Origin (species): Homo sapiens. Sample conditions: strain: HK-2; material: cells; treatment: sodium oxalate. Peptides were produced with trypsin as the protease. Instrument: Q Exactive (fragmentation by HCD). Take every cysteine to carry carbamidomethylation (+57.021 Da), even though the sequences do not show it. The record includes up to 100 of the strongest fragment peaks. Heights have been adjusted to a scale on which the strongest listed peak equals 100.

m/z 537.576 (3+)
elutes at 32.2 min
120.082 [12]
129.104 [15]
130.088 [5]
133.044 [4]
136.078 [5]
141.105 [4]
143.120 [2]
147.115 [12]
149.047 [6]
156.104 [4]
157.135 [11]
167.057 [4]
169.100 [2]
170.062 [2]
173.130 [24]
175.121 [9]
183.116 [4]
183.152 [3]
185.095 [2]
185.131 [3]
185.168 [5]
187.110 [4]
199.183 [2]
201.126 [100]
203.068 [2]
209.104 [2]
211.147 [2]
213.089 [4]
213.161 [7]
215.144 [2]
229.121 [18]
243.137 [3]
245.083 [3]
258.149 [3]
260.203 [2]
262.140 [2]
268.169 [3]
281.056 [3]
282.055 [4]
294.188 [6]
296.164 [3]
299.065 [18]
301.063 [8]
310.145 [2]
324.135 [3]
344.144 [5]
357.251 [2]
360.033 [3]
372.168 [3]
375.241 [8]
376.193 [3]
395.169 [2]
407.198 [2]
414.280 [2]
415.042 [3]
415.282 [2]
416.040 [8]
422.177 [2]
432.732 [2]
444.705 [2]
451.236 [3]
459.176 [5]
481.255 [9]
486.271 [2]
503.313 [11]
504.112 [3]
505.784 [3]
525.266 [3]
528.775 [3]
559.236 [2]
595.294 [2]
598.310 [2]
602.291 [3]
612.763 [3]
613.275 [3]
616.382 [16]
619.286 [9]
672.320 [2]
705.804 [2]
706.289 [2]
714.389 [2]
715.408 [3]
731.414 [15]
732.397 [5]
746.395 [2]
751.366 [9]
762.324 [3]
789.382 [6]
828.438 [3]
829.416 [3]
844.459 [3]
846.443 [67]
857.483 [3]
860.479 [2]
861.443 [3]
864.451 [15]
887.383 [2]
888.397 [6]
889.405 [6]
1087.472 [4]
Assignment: SIDAHAEECFFER
Chance of being right: 99%
Mods: only the fixed ones
Molecular formula: C69H99N19O24S
Calculated mass: 1609.6831 Da
Intensity explained: 27%
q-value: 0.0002
Neutral mass: 1609.706 Da
Marked peaks:
120.082	immonium F
133.044	immonium C(cam)
173.130	a(2)
175.121	y(1)
183.116	b(2)-H2O
201.126	b(2)
324.135	internal-DAH
451.236	y(3)
595.294	b(6)
598.310	y(4)
612.763	y(9)(2+)
705.804	y(11)(2+)
887.383	y(6)
1087.472	y(8)